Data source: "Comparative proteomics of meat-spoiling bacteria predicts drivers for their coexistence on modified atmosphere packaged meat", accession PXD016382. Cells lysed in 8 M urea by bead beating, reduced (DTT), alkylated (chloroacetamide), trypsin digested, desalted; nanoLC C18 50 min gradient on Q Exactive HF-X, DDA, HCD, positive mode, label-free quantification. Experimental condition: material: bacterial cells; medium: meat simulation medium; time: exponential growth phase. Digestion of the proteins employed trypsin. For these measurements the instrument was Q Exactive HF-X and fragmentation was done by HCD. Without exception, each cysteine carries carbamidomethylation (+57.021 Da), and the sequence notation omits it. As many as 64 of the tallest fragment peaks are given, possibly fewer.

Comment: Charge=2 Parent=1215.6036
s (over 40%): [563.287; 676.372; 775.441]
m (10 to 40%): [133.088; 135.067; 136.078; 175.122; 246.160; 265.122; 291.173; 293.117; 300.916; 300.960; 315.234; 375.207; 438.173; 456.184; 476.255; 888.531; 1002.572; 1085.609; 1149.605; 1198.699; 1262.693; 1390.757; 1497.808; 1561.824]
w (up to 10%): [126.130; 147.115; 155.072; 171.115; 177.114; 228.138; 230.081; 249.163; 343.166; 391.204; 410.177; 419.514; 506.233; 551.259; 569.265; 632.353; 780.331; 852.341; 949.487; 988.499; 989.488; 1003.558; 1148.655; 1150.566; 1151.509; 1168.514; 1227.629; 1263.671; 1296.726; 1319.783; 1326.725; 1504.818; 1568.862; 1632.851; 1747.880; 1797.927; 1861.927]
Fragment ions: 676.372 -> y6 | 563.287 -> y5 | 775.441 -> y7 | 456.184 -> b3 | 293.117 -> b2 | 1149.605 -> y10 | 476.255 -> y4 | 1561.824 -> y14 | 136.078 -> Y immonium | 1002.572 -> y9 | 375.207 -> y3 | 438.173 -> b3-H2O | 246.160 -> y2 | 1262.693 -> y11 | 175.122 -> y1 | 888.531 -> y8 | 265.122 -> a2 | 1390.757 -> y12 | 1198.699 -> y11-CH4SO | 1085.609 -> y10-CH4SO | 1632.851 -> y15 | 1747.880 -> y16 | 1861.927 -> y17 | 780.331 -> b6-H2O | 228.138 -> internal-IN | 551.259 -> b4-H2O | 506.233 -> internal-YIND | 391.204 -> internal-YIN | 1168.514 -> b10 | 1797.927 -> y17-CH4SO | 1568.862 -> y15-CH4SO | 343.166 -> internal-IND | 569.265 -> b4 | 230.081 -> internal-ND
Top hit: EYYINDAGNQIM(ox)NLVLSTEAR (prob. 0.99)
Chemical formula: C104H164N28O37S
Theoretical neutral mass: 2429.1533 Da
Error: +16.2 ppm
Share of listed intensity explained: 74%
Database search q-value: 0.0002
Source protein: Arginine--tRNA ligase (argS, A0A2X0RJB0)
Residues: 166-186